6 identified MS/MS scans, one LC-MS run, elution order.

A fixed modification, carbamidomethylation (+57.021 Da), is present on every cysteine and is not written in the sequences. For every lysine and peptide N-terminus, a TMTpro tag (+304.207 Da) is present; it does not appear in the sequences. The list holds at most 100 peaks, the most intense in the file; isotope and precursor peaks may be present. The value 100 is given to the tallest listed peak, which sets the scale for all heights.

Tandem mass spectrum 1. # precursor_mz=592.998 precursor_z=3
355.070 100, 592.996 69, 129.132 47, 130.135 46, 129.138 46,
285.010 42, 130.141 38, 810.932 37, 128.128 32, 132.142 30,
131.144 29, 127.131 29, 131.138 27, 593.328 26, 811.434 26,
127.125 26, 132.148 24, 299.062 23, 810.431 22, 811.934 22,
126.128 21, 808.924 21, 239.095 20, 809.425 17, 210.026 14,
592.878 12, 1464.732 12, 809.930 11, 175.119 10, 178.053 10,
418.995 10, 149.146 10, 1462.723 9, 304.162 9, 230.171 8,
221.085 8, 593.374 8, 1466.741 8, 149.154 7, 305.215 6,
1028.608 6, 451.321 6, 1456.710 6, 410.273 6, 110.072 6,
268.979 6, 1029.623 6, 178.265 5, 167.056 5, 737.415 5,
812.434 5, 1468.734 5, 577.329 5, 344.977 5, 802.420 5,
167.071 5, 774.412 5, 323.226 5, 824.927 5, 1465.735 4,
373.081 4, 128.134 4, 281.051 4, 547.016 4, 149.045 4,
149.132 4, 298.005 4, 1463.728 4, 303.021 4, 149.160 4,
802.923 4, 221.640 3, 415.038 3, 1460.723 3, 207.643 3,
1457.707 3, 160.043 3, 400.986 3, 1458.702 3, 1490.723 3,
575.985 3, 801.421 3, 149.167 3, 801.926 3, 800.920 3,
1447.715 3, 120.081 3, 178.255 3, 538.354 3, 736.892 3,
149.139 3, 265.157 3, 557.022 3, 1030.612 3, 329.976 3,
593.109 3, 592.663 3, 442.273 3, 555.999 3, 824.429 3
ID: GSQFTSKEER (90%)
Marked peaks:
175.119,y1
304.162,y2
577.329,b3
737.415,b8^2
592.996,prec^3
120.081,Imm-F
305.215,intact tag
126.128,tag reporter
127.125,tag reporter
127.131,tag reporter
128.128,tag reporter
128.134,tag reporter
129.132,tag reporter
129.138,tag reporter
130.135,tag reporter
130.141,tag reporter
131.138,tag reporter
131.144,tag reporter
132.142,tag reporter
132.148,tag reporter
593.328,prec^3 13C

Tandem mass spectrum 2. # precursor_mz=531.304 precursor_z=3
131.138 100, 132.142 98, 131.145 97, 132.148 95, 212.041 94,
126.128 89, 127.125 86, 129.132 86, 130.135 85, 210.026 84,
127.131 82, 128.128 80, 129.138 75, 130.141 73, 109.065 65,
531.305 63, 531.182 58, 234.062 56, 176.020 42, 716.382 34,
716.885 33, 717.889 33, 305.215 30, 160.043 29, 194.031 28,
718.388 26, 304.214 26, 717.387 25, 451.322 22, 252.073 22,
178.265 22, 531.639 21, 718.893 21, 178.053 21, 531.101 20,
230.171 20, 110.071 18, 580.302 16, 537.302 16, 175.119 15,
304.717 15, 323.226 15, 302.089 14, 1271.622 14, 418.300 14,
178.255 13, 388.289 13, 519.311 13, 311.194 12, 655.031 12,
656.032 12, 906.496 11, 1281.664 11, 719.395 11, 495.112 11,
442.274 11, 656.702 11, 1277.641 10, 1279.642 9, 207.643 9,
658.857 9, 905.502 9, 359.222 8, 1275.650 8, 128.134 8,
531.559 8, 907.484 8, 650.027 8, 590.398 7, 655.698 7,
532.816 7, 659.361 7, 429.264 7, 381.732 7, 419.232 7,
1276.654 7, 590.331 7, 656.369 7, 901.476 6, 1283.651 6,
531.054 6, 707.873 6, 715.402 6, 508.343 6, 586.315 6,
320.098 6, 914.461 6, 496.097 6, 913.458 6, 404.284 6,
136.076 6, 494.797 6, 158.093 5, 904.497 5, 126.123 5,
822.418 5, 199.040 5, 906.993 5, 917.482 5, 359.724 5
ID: VDSESYRK (90%)
Marked peaks:
451.322,y1
304.214,y2^2
429.264,y4^2
537.302,y6^2
404.284,b1
519.311,b2
822.418,b5
590.398,y2-17
531.305,prec^3
136.076,Imm-Y
305.215,intact tag
126.123,tag reporter
126.128,tag reporter
127.125,tag reporter
127.131,tag reporter
128.128,tag reporter
128.134,tag reporter
129.132,tag reporter
129.138,tag reporter
130.135,tag reporter
130.141,tag reporter
131.138,tag reporter
131.145,tag reporter
132.142,tag reporter
132.148,tag reporter
304.717,y2^2 13C
531.639,prec^3 13C

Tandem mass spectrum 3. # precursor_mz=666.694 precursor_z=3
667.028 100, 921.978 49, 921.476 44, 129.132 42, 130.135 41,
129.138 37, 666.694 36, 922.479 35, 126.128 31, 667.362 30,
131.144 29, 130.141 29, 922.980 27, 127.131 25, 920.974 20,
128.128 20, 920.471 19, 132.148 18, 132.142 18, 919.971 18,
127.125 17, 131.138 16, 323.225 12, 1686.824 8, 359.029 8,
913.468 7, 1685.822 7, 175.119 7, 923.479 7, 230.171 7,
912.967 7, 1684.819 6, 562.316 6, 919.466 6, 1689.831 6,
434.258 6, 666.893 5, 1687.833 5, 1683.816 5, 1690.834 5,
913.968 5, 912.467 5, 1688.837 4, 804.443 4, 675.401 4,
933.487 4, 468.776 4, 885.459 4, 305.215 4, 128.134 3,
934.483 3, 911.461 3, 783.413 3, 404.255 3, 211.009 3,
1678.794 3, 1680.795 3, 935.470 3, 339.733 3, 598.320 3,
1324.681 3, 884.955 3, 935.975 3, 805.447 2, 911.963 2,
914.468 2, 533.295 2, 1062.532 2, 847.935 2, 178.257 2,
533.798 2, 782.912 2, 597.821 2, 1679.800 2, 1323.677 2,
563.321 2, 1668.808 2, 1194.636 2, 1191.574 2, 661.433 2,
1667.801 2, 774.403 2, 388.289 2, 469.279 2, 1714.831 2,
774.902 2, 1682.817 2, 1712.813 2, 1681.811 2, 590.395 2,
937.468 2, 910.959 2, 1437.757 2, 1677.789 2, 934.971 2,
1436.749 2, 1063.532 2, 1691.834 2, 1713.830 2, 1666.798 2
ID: EQLEEEEEAKR (99%)
Marked peaks:
175.119,y1
339.733,y3^2
404.255,y4^2
468.776,y5^2
533.295,y6^2
1194.636,y7
597.821,y7^2
1323.677,y8
1436.749,y9
782.912,y10^2
434.258,b1
562.316,b2
675.401,b3
804.443,b4
933.487,b5
1062.532,b6
1191.574,b7
590.395,y2-17
661.433,y3-17
774.403,y10-17^2
666.694,prec^3
305.215,intact tag
126.128,tag reporter
127.125,tag reporter
127.131,tag reporter
128.128,tag reporter
128.134,tag reporter
129.132,tag reporter
129.138,tag reporter
130.135,tag reporter
130.141,tag reporter
131.138,tag reporter
131.144,tag reporter
132.142,tag reporter
132.148,tag reporter
469.279,y5^2 13C
533.798,y6^2 13C
563.321,b2 13C
598.320,y7^2 13C
774.902,y10-17^2 13C
783.413,y10^2 13C
805.447,b4 13C
934.483,b5 13C
1063.532,b6 13C
1324.681,y8 13C
1437.757,y9 13C

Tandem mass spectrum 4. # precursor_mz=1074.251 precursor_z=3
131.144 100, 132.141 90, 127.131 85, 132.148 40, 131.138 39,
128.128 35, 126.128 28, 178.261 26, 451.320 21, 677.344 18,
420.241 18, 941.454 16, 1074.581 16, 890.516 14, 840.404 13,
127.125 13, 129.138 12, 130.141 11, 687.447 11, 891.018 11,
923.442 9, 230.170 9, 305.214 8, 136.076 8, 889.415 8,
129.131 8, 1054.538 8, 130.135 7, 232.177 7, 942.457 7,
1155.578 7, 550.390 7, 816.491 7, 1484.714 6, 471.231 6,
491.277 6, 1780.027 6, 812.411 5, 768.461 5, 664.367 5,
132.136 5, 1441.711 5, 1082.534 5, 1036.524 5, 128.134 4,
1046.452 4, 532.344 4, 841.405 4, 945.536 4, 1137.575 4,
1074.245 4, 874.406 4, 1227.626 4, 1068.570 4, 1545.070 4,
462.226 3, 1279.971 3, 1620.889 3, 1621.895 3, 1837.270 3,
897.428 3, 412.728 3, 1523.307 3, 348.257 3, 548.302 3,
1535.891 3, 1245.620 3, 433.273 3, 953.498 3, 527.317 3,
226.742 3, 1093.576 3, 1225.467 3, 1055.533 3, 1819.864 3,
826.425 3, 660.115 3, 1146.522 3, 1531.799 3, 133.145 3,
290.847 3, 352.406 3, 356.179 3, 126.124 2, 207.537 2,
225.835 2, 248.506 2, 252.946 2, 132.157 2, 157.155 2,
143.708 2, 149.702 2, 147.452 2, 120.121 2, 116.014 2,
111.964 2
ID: DAGEYTITATNPFGTKEEHVK (99%)
Marked peaks:
451.320,y1
550.390,y2
687.447,y3
816.491,y4
945.536,y5
1535.891,y8
768.461,y8^2
1780.027,y10
890.516,y10^2
420.241,b1
491.277,b2
548.302,b3
677.344,b4
840.404,b5
941.454,b6
1054.538,b7
1155.578,b8
1441.711,b11
923.442,b6-18
1036.524,b7-18
1137.575,b8-18
812.411,a5
1068.570,prec-17^3
1074.245,prec^3
136.076,Imm-Y
305.214,intact tag
126.124,tag reporter
126.128,tag reporter
127.125,tag reporter
127.131,tag reporter
128.128,tag reporter
128.134,tag reporter
129.131,tag reporter
129.138,tag reporter
130.135,tag reporter
130.141,tag reporter
131.138,tag reporter
131.144,tag reporter
132.136,tag reporter
132.141,tag reporter
132.148,tag reporter
133.145,tag reporter
841.405,b5 13C
891.018,y10^2 13C
942.457,b6 13C
1055.533,b7 13C

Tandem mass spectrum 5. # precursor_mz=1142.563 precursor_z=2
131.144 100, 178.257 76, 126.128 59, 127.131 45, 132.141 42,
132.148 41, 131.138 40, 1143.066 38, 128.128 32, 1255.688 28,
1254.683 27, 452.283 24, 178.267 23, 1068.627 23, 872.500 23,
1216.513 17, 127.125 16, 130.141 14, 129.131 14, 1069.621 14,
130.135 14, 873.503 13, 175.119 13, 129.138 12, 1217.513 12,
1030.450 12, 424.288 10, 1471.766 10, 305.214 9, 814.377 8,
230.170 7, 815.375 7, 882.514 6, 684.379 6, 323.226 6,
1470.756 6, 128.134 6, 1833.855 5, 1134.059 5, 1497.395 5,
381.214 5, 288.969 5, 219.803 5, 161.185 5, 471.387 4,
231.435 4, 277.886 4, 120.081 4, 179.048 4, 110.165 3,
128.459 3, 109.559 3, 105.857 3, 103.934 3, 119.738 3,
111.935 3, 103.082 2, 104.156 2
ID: FSCDTDGEPVPTVTWLR (90%)
Marked peaks:
175.119,y1
872.500,y7
1068.627,y9
1254.683,y11
1470.756,y13
452.283,b1
814.377,b4
1030.450,b6
1216.513,b8
424.288,a1
1134.059,prec-17^2
120.081,Imm-F
305.214,intact tag
126.128,tag reporter
127.125,tag reporter
127.131,tag reporter
128.128,tag reporter
128.134,tag reporter
129.131,tag reporter
129.138,tag reporter
130.135,tag reporter
130.141,tag reporter
131.138,tag reporter
131.144,tag reporter
132.141,tag reporter
132.148,tag reporter
815.375,b4 13C
873.503,y7 13C
1069.621,y9 13C
1217.513,b8 13C
1255.688,y11 13C
1471.766,y13 13C

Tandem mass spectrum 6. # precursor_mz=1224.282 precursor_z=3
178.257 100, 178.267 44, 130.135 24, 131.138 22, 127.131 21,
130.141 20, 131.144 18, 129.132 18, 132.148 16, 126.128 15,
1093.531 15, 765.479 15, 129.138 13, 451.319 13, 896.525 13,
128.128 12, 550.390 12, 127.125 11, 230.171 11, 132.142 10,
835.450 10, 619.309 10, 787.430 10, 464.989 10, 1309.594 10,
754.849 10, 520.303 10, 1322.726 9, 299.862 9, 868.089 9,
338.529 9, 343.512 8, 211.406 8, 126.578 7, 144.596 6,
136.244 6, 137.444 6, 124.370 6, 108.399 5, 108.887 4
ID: TNISDEESEQATEM(ox)LVHNAQNLMQSVK (90%)
Marked peaks:
451.319,y1
550.390,y2
765.479,y4
896.525,y5
1322.726,y9
787.430,y11^2
520.303,b2
835.450,b5
1093.531,b7
1309.594,b9
126.128,tag reporter
127.125,tag reporter
127.131,tag reporter
128.128,tag reporter
129.132,tag reporter
129.138,tag reporter
130.135,tag reporter
130.141,tag reporter
131.138,tag reporter
131.144,tag reporter
132.142,tag reporter
132.148,tag reporter

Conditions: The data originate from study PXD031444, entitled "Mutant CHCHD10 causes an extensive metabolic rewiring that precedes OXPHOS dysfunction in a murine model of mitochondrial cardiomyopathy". Sample from Mus musculus. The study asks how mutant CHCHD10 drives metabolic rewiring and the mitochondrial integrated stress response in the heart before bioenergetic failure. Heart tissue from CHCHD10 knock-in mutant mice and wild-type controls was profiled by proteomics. The sample: material: heart. Enzyme used for proteolysis: trypsin. Note that the data were acquired on Orbitrap Fusion Lumos with HCD fragmentation.